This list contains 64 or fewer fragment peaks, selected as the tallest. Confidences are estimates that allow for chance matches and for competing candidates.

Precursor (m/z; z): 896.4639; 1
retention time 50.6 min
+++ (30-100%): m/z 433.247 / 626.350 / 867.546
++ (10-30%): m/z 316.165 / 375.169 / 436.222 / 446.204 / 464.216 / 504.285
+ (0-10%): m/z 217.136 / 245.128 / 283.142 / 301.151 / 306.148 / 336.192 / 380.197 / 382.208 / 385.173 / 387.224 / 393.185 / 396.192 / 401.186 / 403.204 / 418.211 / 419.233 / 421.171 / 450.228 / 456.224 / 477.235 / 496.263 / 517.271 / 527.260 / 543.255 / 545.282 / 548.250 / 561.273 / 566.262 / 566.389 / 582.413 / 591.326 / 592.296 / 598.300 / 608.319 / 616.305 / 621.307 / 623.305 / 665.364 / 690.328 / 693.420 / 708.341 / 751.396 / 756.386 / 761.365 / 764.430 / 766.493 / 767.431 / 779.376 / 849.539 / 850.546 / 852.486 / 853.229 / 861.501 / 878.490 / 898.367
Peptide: AAYSAPFAV - 99%
Modifications: none; Error: +14.1 ppm; Share of listed intensity explained: 42%; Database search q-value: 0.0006; Organism: Homo sapiens; Precursor neutral mass: 895.457 Da; Order taken from the database: A1-Y3
Fragment annotation: y4 = 433.25, int. APF = 316.17, b5 = 464.22, b5-H2O = 446.20, y5 = 504.29, b4-H2O = 375.17, a5 = 436.22, b8 = 779.38, b7-H2O = 690.33, b4 = 393.19, b3 = 306.15, b7 = 708.34, b8-H2O = 761.37, b6 = 561.27, y6 = 591.33, b6-H2O = 543.26, y3 = 336.19, int. SAPF = 403.20

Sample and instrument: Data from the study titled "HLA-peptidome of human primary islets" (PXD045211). This sample is of Homo sapiens origin. Digestion enzyme: none used. The instrument was timsTOF SCP.